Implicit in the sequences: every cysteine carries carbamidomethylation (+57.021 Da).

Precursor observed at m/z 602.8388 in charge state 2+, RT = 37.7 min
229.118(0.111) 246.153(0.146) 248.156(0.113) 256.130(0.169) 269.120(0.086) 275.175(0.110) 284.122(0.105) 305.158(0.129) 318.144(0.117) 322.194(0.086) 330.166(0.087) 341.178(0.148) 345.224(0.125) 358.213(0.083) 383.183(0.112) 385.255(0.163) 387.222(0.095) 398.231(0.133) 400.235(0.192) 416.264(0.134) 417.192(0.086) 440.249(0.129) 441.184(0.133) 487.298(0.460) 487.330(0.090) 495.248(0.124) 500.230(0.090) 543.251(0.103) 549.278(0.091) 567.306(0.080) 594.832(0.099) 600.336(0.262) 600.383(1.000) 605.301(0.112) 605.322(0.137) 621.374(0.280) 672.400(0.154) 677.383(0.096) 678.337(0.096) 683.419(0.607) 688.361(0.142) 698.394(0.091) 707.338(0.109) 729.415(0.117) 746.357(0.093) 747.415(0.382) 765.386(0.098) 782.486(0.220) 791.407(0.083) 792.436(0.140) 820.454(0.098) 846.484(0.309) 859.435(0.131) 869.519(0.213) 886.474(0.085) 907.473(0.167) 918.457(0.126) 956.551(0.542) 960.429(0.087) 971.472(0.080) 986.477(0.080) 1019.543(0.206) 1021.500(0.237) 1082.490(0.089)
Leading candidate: ALSSVM(+15.99)LAIQR 99%
PTMs: oxidation on M6
Calculated mass: 1203.6645 Da
Error: -1.2 ppm
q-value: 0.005
Precursor neutral mass: 1203.663 Da
Stretches of unproven order: A1-S4, I9-R11
Interpreted peaks:
- b4-H2O, 341.178
- int. LSSV, 387.222
- y3, 416.264
- b5-H2O, 440.249
- y4, 487.298
- y5, 600.383
- b6, 605.301
- y6-CH4SO, 683.419
- y6, 747.415
- y7-CH4SO, 782.486
- y7, 846.484
- y8-CH4SO, 869.519
- y9-CH4SO, 956.551

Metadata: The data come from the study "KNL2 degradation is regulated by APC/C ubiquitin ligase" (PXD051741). Derived from Arabidopsis thaliana. Protein digestion was performed with trypsin. Note that the instrument was maXis.